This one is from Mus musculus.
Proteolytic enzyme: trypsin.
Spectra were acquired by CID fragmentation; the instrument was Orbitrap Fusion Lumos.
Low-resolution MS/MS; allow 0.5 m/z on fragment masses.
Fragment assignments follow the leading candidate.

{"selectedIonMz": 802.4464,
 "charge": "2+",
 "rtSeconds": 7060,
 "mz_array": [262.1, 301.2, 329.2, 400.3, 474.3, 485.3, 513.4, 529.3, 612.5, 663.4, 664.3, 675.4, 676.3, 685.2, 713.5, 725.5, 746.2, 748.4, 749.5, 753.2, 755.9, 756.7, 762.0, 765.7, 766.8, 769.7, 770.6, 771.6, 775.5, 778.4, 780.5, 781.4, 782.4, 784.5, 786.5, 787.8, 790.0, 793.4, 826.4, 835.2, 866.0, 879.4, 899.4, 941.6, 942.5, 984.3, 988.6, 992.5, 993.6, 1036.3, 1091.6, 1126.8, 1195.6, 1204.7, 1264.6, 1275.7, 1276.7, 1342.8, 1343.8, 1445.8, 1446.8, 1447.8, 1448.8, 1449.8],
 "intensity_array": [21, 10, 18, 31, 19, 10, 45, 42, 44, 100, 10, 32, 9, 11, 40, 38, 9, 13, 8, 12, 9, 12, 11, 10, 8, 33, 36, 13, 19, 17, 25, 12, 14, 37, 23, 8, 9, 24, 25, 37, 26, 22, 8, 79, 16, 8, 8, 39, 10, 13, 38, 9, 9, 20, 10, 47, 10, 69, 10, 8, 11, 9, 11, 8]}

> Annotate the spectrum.
262.1 -> y(2) +SR, 663.4 -> y(6), 778.4 -> y(7) +D, 879.4 -> y(8) +T, 992.5 -> y(9) +I, 1091.6 -> y(10) +V, 1204.7 -> y(11) +L, 1275.7 -> y(12) +A, 329.2 -> b(1) +(+229.16)-V, 400.3 -> b(2) +A, 513.4 -> b(3) +L, 612.5 -> b(4) +V, 725.5 -> b(5) +I, 941.6 -> b(7) +TD, 1126.8 -> b(9) +GQ, 1342.8 -> b(11) +TD, 301.2 -> a(1), 485.3 -> a(3), 793.4 -> prec-H2O(2+), 664.3 -> y(6)+i, 942.5 -> b(7)+i, 993.6 -> y(9)+i, 1276.7 -> y(12)+i, 1343.8 -> b(11)+i

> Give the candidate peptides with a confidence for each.
#1 (+229.16)-VALVITDGQTDSR	confident

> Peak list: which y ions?
y2, y6, y7, y8, y9, y10, y11 and y12.

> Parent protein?
Collagen alpha-1(XXVIII) chain (Col28a1, Q2UY11), residues 898 to 910.

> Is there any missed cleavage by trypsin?
Count: 0.

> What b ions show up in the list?
b1, b2, b3, b4, b5, b7, b9 and b11.